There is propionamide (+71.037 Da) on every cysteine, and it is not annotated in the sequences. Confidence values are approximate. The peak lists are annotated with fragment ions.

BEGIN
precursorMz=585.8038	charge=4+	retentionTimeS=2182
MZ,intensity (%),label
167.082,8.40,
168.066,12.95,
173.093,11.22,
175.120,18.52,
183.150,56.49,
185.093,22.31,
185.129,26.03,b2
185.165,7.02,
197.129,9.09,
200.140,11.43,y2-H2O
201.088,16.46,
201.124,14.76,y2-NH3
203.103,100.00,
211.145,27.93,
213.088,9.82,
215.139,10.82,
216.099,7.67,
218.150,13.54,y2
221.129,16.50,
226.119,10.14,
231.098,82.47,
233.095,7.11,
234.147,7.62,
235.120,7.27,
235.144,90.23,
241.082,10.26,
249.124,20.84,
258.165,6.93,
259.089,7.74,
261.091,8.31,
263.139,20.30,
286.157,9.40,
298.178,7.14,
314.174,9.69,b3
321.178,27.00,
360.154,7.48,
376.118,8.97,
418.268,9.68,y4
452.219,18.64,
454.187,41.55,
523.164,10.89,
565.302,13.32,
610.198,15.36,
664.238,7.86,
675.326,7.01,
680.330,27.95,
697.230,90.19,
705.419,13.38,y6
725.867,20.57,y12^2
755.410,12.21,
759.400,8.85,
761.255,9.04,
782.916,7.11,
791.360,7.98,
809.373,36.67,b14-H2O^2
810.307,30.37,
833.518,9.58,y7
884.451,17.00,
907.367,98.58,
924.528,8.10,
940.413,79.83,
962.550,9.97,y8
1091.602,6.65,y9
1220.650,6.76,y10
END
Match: IAEFTTNLTEEEEKSK[Lactyl]SLAK
Assignment confidence: very low, 35%
Precursor neutral mass: 2339.186 Da

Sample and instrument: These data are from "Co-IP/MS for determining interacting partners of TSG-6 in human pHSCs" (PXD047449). Sample organism: Homo sapiens. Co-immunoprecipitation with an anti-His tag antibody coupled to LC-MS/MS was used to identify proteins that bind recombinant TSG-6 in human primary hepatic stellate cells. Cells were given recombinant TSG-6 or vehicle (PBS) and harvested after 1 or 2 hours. Experimental condition: material: primary hepatic stellate cells; treatment: vehicle (PBS); time: 1 h; extract: anti-His tag co-immunoprecipitation. The digestion used trypsin. Fragment spectra were generated by HCD and measured on Orbitrap Fusion.